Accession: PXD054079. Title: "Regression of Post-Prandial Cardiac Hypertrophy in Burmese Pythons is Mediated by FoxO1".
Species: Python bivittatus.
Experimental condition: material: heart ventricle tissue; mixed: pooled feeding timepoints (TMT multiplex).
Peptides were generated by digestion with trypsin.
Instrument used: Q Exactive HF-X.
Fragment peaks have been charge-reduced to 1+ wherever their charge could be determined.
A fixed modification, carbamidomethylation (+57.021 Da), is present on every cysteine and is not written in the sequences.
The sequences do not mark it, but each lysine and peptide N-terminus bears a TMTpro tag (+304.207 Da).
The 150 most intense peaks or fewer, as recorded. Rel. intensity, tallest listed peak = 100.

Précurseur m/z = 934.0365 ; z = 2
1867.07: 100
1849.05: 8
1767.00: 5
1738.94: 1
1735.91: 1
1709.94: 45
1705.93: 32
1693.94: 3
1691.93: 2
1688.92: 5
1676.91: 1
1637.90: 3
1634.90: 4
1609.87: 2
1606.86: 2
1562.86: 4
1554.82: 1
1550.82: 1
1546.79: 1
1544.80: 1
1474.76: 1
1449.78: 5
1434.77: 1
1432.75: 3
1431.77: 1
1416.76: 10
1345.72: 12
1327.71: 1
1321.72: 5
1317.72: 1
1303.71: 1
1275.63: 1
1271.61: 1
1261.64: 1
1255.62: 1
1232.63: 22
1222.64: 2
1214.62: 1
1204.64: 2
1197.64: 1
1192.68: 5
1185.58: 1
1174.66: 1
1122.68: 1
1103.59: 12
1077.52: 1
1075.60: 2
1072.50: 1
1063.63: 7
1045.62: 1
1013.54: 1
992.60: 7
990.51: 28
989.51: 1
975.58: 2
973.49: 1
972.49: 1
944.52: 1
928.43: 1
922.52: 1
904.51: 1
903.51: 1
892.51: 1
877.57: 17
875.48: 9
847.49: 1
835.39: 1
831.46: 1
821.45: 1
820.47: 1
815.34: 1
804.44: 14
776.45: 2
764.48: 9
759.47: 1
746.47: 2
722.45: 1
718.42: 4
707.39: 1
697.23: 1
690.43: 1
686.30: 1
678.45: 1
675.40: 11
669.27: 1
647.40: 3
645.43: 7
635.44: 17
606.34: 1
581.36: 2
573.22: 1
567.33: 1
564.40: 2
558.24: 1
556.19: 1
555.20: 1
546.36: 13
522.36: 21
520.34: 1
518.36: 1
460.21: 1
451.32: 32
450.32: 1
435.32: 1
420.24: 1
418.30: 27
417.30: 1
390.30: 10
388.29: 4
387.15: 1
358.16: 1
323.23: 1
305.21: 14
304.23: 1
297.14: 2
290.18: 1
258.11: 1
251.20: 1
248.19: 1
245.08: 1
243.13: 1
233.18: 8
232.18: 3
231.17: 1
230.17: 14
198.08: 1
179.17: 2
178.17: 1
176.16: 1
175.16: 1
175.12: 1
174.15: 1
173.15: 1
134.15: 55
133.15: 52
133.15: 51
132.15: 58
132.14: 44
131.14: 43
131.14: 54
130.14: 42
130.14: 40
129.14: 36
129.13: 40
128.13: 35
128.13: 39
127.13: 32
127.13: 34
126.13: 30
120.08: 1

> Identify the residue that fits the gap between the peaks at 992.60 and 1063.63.
It works out to 71.03, which fits alanine (A) (residue mass 71.04).

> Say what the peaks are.
tag reporter: 126.13
tag reporter: 127.13
tag reporter: 127.13
tag reporter: 128.13
tag reporter: 128.13
tag reporter: 129.13
tag reporter: 129.14
tag reporter: 130.14
tag reporter: 130.14
tag reporter: 131.14
tag reporter: 131.14
tag reporter: 132.14
tag reporter: 132.15
tag reporter: 133.15
tag reporter: 133.15
tag reporter: 134.15
internal LE: 243.13
internal QE: 258.11
cleaved tag: 305.21
internal DLE: 358.16
internal QEE: 387.15
a1: 390.30
b1: 418.30
y1: 451.32
a2: 518.36
y2: 522.36
b2: 546.36
y3: 635.44
a3: 647.40
b3: 675.40
y4-H2O: 746.47
y4: 764.48
a4: 776.45
b4: 804.44
a5: 847.49
b5: 875.48
y5: 877.57
b6-H2O: 972.49
b6-NH3: 973.49
b6: 990.51
y6: 992.60
y7-H2O: 1045.62
y7: 1063.63
a7: 1075.60
b7: 1103.59
y8-H2O: 1174.66
y8: 1192.68
a8: 1204.64
b8-H2O: 1214.62
b8: 1232.63
y9-H2O: 1303.71
a9: 1317.72
y9: 1321.72
b9-H2O: 1327.71
b9: 1345.72
b10: 1416.76
y10-H2O: 1431.77
y10-NH3: 1432.75
y10: 1449.78
precursor: 1867.07

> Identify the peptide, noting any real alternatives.
LQEEADLELAK
Probability correct: 0.99
Competing matches: none close

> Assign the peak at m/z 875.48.
What appears at m/z 875.48 is b5, namely the first 5 residues (LQEEA), charge 1+.